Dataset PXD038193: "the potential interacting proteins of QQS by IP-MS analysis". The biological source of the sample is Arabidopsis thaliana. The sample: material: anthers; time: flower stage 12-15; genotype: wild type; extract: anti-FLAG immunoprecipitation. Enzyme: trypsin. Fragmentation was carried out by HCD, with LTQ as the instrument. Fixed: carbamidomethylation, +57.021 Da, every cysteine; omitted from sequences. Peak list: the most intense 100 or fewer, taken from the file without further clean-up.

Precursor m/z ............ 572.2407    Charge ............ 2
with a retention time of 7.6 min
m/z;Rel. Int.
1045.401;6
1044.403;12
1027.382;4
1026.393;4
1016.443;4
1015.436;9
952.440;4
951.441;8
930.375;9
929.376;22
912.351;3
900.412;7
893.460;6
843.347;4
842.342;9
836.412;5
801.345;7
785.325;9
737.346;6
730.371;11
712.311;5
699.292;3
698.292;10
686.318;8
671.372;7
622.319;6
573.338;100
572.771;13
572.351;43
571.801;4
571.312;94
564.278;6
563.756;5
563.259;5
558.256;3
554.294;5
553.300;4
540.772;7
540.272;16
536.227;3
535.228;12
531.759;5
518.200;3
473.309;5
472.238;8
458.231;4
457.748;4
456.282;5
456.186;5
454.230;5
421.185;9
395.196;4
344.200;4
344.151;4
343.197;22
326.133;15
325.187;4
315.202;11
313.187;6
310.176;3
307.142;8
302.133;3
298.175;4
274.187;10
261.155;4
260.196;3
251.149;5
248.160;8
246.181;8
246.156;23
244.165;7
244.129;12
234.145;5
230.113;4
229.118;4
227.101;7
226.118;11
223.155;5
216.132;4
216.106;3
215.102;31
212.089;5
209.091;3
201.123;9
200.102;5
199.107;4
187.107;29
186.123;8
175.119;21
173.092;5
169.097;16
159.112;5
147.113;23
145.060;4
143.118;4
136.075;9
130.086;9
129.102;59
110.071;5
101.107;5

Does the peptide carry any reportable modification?
The answer is no.

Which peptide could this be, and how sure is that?
VDSGSYNNCK
Certainty: 99%

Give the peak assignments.
- y1, 147.113
- y2, 307.142
- y3, 421.185
- y4, 535.228
- y5, 698.292
- y6, 785.325
- y7, 842.342
- y8, 929.376
- y9, 1044.403
- b2, 215.102
- b3, 302.133
- y1-H2O, 129.102
- y1-NH3, 130.086
- y4-NH3, 518.200
- y8-NH3, 912.351
- y8-H2O++, 456.186
- y9-H2O, 1026.393
- y9-NH3, 1027.382
- a2, 187.107
- immonium K, 101.107
- immonium Y, 136.075
- b2 13C, 216.106
- y4 13C, 536.227
- y5 13C, 699.292
- y7 13C, 843.347
- y8 13C, 930.375
- y9 13C, 1045.401

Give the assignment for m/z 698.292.
The ion y5 accounts for m/z 698.292: the last 5 residues (YNNCK), charge 1+.

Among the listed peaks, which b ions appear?
b2 and b3.